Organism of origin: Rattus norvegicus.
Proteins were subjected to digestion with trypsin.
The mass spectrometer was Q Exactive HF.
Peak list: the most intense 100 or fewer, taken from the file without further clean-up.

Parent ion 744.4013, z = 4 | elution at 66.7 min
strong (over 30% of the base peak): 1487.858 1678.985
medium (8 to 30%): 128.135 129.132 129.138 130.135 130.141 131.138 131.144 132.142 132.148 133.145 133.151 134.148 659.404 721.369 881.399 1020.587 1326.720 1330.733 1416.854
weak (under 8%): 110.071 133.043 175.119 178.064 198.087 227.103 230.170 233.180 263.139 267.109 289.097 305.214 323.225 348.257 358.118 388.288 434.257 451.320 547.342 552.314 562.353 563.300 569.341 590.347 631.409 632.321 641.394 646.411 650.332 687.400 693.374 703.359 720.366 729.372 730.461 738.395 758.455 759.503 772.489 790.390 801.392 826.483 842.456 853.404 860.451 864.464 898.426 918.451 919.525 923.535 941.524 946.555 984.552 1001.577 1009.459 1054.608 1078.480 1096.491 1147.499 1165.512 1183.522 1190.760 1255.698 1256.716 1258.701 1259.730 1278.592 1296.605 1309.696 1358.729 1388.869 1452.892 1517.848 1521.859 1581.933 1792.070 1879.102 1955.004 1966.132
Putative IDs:
- [TMTpro]-EESAC[Carbamidomethyl]QSSLPEK[TMTpro]PPMK[TMTpro]PF (very strong, 99%)
PTMs: a TMTpro tag on the N-terminus, carbamidomethylation on C5, a TMTpro tag on K12 and a TMTpro tag on K16
Chemical formula: C113[13C]21H215N25[15N]6O39S2
Monoisotopic mass: 2973.5762 Da
Mass error: -0.0 ppm
Matched intensity: 59%
Cleavages seen: 15 of 17
Precursor neutral mass: 2973.576 Da
Peptide ends: one end was not made by the enzyme
Fragment assignments: 128.135 tag reporter, 129.132 tag reporter, 129.138 tag reporter, 130.135 tag reporter, 130.141 tag reporter, 131.138 tag reporter, 131.144 tag reporter, 132.142 tag reporter, 132.148 tag reporter, 133.043 imm. C(cam), 133.145 tag reporter, 133.151 tag reporter, 134.148 tag reporter, 263.139 y2, 305.214 tag ion, 434.257 b1, 563.300 b2, 632.321 b3-H2O, 641.394 int. PEK[TMTpro]-H2O, 650.332 b3, 659.404 int. PEK[TMTpro], 693.374 a4, 703.359 b4-H2O, 721.369 b4, 758.455 int. K[TMTpro]PPM, 772.489 int. LPEK[TMTpro], 826.483 y4, 853.404 a5, 881.399 b5, 923.535 y5, 984.552 int. PEK[TMTpro]PPM, 1009.459 b6, 1020.587 y6, 1078.480 b7-H2O, 1096.491 b7, 1165.512 b8-H2O, 1183.522 b8, 1278.592 b9-H2O, 1296.605 b9, 1452.892 y7, 1581.933 y8, 1678.985 y9, 1792.070 y10, 1879.102 y11, 1955.004 b12, 1966.132 y12